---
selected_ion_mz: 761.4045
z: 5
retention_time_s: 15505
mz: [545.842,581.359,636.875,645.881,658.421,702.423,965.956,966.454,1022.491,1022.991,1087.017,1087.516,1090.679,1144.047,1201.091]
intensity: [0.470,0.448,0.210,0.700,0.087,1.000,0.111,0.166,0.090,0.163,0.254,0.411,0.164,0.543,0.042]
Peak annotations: 658.421 y6, 1090.679 y10, 545.842 y10++, 581.359 y11++ +A, 645.881 y12++ +E, 702.423 y13++ +I, 965.956 b16++, 1022.491 b17++ +L, 1087.017 b18++ +E, 1144.047 b19++ +N, 636.875 y12-H2O++, 1087.516 b9-NH3, 966.454 b16++ iso1, 1022.991 b17++ iso1
Putative IDs:
* LSMVFQHFNLWSHMTALENIIEAPVHVLGVNKK	strong, 90%
PTMs: none
Molecular formula: C175H272N46O45S2
Mass error: +0.3 ppm
Matched intensity: 99%
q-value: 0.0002
Organism: Pseudomonas putida
Measured neutral mass: 3801.986 Da
Order taken from the database: L1-A16, P24-V27, L28-K33

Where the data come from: Source organism: Pseudomonas putida KT2440. Recorded for this sample: strain: PaW85 (KT2440 isogenic); material: whole cells; genotype: rluA deletion; medium: M9 glucose + casamino acids; time: mid-log phase. Proteins were subjected to digestion with trypsin. The measurements were made on LTQ Orbitrap XL.